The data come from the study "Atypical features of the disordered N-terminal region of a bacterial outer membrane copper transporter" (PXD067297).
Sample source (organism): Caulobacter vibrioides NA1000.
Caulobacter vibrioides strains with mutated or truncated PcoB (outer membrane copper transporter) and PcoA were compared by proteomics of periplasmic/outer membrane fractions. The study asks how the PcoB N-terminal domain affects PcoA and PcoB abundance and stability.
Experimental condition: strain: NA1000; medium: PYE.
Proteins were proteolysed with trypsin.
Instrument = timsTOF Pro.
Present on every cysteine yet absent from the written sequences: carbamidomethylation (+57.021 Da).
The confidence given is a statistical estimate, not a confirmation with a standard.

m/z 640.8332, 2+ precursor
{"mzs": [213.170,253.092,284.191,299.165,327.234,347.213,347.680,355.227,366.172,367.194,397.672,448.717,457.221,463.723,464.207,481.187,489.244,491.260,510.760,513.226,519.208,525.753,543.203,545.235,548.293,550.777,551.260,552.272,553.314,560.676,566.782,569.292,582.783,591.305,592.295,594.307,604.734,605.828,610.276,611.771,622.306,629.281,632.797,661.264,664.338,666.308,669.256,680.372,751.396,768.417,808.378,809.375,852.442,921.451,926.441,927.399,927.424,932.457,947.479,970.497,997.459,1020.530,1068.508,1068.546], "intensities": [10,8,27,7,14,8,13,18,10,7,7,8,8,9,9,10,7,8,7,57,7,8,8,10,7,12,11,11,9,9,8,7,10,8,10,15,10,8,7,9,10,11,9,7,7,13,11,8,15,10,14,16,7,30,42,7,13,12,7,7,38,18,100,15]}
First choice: VIAAWQVHDIE [99%]
Modifications: none; Molecular formula: C59H89N15O17; Precursor mass error: -3.3 ppm; Species: Caulobacter vibrioides; Observed mass: 1279.652 Da; Cleavage: one end was not made by the enzyme
Identified fragments:
- 355.227: b4
- 457.221: int(AAWQ)
- 463.723: y7²⁺
- 510.760: b9²⁺
- 513.226: y4
- 525.753: y9-H2O²⁺
- 582.783: y10-NH3²⁺
- 591.305: y10²⁺
- 926.441: y7
- 997.459: y8
- 1020.530: b9
- 1068.508: y9